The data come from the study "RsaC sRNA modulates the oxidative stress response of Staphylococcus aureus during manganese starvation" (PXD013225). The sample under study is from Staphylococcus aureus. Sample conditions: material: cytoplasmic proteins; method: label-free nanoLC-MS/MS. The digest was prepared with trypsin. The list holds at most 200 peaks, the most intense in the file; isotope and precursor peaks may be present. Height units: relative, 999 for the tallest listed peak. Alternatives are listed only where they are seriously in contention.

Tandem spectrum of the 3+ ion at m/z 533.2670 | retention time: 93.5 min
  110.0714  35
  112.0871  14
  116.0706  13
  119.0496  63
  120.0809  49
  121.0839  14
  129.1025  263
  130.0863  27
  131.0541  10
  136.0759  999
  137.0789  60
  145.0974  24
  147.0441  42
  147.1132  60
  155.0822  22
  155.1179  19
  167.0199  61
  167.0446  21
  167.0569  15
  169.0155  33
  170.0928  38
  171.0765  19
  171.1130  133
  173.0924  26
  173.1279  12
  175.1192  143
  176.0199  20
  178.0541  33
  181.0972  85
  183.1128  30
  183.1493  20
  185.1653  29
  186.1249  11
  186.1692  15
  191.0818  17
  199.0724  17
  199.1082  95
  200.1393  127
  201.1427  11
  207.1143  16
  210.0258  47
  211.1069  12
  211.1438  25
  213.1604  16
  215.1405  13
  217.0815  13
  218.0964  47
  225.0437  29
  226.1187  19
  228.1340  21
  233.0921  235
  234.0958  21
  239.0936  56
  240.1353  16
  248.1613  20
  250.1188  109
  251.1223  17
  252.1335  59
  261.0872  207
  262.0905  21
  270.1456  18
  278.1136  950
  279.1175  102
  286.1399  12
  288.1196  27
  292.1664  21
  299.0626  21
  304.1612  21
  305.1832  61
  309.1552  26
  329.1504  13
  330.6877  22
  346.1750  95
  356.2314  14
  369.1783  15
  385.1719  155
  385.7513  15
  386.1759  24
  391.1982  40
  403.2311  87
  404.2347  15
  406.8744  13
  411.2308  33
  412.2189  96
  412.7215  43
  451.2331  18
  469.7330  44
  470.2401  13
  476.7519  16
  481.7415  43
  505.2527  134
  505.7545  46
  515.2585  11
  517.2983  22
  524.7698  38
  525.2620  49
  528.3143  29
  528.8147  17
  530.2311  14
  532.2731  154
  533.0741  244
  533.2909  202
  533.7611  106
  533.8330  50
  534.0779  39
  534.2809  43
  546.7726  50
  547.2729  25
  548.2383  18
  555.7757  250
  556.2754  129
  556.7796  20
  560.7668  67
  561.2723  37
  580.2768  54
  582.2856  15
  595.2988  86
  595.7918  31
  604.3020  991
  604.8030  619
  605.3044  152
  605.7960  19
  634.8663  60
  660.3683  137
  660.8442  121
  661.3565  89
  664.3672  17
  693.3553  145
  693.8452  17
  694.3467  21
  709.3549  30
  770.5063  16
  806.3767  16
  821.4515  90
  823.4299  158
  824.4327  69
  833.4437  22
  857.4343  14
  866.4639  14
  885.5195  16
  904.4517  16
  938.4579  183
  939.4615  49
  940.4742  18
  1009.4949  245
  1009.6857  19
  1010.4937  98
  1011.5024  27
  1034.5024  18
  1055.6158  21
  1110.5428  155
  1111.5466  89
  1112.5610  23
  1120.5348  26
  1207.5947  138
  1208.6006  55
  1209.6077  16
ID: YNIPTADYKEVER (99%)
Modified residues: none
Monoisotopic mass: 1596.7784 Da
Share of listed intensity explained: 68%
Backbone bonds with an ion: 10 of 12
Species: Staphylococcus aureus
Stretches of unproven order: Y1-N2, K9-E10
Matched peaks:
175.1192: y1 +R
304.1612: y2 +E
403.2311: y3 +V
660.3683: y5 +KE
330.6877: y5^2
823.4299: y6 +Y
412.2189: y6^2
938.4579: y7 +D
469.7330: y7^2
1009.4949: y8 +A
505.2527: y8^2
1110.5428: y9 +T
555.7757: y9^2
1207.5947: y10 +P
604.3020: y10^2
660.8442: y11^2 +I
278.1136: b2 +YN
391.1982: b3 +I
546.7726: y9-H2O^2
595.2988: y10-H2O^2
595.7918: y10-NH3^2
709.3549: y12-NH3^2
261.0872: b2-NH3
250.1188: a2
145.0974: internal TA-CO
155.0822: internal TA-H2O
171.1130: internal PT-CO
173.0924: internal TA
181.0972: internal PT-H2O
183.1493: internal IP-CO
199.1082: internal PT
200.1393: internal NI-CO
211.1438: internal IP
228.1340: internal NI
252.1335: internal PTA-H2O
270.1456: internal PTA
288.1196: internal TAD
292.1664: internal YK
385.1719: internal PTAD
548.2383: internal PTADY
112.0871: imm. R-NH3
136.0759: imm. Y
137.0789: imm. Y iso1
201.1427: internal NI-CO iso1
251.1223: a2 iso1
262.0905: b2-NH3 iso1
279.1175: b2 iso1
386.1759: internal PTAD iso1
404.2347: y3 iso1
412.7215: y6^2 iso1
505.7545: y8^2 iso1
547.2729: y9-H2O^2 iso1
556.2754: y9^2 iso1
556.7796: y9^2 iso2
604.8030: y10^2 iso1
605.3044: y10^2 iso2
824.4327: y6 iso1
939.4615: y7 iso1
1010.4937: y8 iso1
1011.5024: y8 iso2
1111.5466: y9 iso1
1208.6006: y10 iso1
1209.6077: y10 iso2